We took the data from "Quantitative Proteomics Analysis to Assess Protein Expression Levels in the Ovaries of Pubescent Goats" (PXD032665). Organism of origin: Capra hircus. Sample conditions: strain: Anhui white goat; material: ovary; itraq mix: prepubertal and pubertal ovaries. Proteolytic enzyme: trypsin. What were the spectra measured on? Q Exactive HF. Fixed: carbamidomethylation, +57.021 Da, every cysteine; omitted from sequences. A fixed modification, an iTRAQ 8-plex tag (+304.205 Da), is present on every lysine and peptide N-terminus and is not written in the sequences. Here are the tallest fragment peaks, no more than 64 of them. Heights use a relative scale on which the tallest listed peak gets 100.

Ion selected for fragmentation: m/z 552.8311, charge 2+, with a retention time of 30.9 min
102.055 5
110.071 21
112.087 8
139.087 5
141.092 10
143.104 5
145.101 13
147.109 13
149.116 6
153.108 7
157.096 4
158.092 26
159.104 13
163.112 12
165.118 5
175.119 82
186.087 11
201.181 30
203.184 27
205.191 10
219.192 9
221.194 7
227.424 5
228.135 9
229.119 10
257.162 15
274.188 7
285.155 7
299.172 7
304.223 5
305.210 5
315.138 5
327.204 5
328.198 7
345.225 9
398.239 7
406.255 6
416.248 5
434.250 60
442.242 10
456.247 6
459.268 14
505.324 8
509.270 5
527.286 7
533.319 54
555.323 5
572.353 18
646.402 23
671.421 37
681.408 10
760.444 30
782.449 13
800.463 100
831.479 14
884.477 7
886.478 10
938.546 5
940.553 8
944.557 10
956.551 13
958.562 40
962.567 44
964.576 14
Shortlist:
1. EVINAVR (confidence 90%)
Calculated mass: 1103.6606 Da | Cleavages seen: 6 of 6 | Order taken from the database: none
Labelled peaks:
175.119	y1+
274.188	y2+
345.225	y3+
459.268	y4+
572.353	y5+
671.421	y6+
434.250	b1+
533.319	b2+
646.402	b3+
760.444	b4+
831.479	b5+
158.092	y1-NH3+
257.162	y2-NH3+
328.198	y3-NH3+
442.242	y4-NH3+
555.323	y5-NH3+
406.255	a1+
505.324	a2+
186.087	NA internal
228.135	IN internal
285.155	NAV internal
299.172	INA internal
327.204	VIN internal
398.239	VINA internal
102.055	immonium E
112.087	immonium R-NH3